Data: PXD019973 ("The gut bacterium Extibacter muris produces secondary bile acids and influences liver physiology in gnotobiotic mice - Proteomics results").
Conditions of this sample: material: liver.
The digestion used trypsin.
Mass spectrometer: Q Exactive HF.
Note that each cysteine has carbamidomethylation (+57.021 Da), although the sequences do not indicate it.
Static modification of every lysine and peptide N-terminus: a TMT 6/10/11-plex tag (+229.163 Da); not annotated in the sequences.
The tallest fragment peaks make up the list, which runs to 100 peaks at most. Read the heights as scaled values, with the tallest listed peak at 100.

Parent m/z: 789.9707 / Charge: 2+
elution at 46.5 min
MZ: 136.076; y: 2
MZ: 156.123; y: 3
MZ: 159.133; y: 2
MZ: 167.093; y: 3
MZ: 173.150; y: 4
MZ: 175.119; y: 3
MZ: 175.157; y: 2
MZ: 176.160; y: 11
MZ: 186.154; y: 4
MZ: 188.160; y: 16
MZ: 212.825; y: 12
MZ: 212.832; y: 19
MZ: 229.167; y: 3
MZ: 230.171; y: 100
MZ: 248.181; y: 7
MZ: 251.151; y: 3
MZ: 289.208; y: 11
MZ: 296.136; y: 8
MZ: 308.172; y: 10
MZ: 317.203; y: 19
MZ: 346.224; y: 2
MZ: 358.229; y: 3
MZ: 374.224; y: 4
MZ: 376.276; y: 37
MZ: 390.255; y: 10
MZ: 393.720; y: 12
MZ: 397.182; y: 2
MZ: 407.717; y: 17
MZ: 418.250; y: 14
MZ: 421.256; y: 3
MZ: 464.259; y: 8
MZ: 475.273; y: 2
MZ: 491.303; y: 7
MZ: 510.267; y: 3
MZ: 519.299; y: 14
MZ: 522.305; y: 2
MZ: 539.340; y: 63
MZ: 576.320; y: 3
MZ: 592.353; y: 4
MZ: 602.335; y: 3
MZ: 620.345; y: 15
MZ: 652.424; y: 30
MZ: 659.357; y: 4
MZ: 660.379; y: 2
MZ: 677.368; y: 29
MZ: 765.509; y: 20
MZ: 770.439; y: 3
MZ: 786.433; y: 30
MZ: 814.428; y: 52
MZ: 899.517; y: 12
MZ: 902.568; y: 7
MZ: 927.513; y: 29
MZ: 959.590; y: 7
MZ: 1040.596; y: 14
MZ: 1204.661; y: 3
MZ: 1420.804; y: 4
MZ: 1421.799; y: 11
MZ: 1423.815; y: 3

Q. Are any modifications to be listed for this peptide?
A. No.

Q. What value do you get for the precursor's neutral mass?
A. Computed: 1577.927 Da. Method: (m/z − 1.00728) × 2.

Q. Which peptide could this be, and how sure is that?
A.
#1 STTTGHLIYK (good)

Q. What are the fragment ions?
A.
y(1): 376.28
y(2): 539.34
y(3): 652.42
y(4): 765.51
y(5): 902.57
y(6): 959.59
b(1): 317.20
b(2): 418.25
b(3): 519.30
b(4): 620.35
b(5): 677.37
b(6): 814.43
b(6)++: 407.72
b(7): 927.51
b(7)++: 464.26
b(8): 1040.60
b(9)++: 602.34
b(5)-H2O: 659.36
a(1): 289.21
a(2): 390.26
a(3): 491.30
a(4): 592.35
a(6): 786.43
a(7): 899.52
internal HL: 251.15
internal TGH: 296.14
internal GHL: 308.17
internal TTGH: 397.18
internal GHLI: 421.26
Imm-Y: 136.08
tag ion: 230.17

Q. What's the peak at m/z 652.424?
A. m/z 652.424 is due to y(3), that is, the last 3 residues (IYK), charge 1+.

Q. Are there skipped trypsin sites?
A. No missed cleavages.

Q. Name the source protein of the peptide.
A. Elongation factor 1-alpha 1 (Eef1a1, P10126), residues 21 to 30 (not unique: other genes encoding it, 1).